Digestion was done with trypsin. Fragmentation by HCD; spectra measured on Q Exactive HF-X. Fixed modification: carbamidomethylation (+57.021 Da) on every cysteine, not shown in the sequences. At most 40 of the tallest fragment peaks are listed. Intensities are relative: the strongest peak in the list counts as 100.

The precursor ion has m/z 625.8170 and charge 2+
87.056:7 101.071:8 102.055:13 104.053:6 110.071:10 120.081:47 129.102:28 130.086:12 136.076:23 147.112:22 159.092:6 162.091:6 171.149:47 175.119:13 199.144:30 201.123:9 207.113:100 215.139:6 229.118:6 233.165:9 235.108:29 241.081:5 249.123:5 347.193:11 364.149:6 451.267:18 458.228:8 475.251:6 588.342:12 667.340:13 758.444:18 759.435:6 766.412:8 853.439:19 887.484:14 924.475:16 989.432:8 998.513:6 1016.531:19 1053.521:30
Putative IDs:
1. SFEEGLLQAEK (confidence 0.99)
Modifications: none | Share of listed intensity explained: 54% | Bonds covered: 7 of 10 | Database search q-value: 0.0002 | Residues whose order the peaks leave open: S1-F2, G5-L6, A9-E10
Assigned peaks: 147.11 -> y1; 347.19 -> y3; 475.25 -> y4; 588.34 -> y5; 758.44 -> y7; 887.48 -> y8; 1016.53 -> y9; 235.11 -> b2; 364.15 -> b3; 129.10 -> y1-H2O; 130.09 -> y1-NH3; 458.23 -> y4-NH3; 998.51 -> y9-H2O; 207.11 -> a2; 101.07 -> imm(Q); 102.06 -> imm(E); 120.08 -> imm(F)